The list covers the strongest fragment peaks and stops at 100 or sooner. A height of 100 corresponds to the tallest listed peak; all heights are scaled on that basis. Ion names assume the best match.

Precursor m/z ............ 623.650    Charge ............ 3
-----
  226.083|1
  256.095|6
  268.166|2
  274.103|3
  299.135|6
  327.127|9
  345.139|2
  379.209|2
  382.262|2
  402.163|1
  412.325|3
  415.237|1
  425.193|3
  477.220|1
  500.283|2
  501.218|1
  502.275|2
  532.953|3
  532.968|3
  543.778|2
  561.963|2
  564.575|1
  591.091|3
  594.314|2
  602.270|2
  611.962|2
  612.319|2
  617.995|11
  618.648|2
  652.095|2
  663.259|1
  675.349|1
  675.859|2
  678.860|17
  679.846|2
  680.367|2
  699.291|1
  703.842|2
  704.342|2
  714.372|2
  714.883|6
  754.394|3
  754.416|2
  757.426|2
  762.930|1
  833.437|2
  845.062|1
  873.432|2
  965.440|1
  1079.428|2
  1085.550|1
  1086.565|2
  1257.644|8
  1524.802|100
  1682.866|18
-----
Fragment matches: y4 (500.28), y6 +KE (757.43), y6^2 (379.21), y10 (1085.55), y12 +AT (1257.64), y13^2 +V (678.86), y14^2 +A (714.37), y15 +P (1524.80), y17 +SA (1682.87), b3 +GES (274.10), b4 +A (345.14), y15-NH3^2 (754.39), y17-NH3^2 (833.44), b3-H2O (256.10), b4-H2O (327.13), int. PAV (268.17)
Ranked matches:
1) GESAPAVATGDGVKEPLN[Deamidated]R (95%)
Molecular formula: C78H129N23O30
Monoisotopic mass: 1867.9276 Da
Share of listed intensity explained: 67%
Residues whose order the peaks leave open: G1-E2, A8-T9, G10-V13, K14-E15, P16-R19

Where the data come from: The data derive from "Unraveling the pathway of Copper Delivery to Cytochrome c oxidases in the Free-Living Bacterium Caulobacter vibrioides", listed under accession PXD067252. Derived from Caulobacter vibrioides NA1000. Peptides were generated by digestion with trypsin. The instrument in this experiment was timsTOF Pro.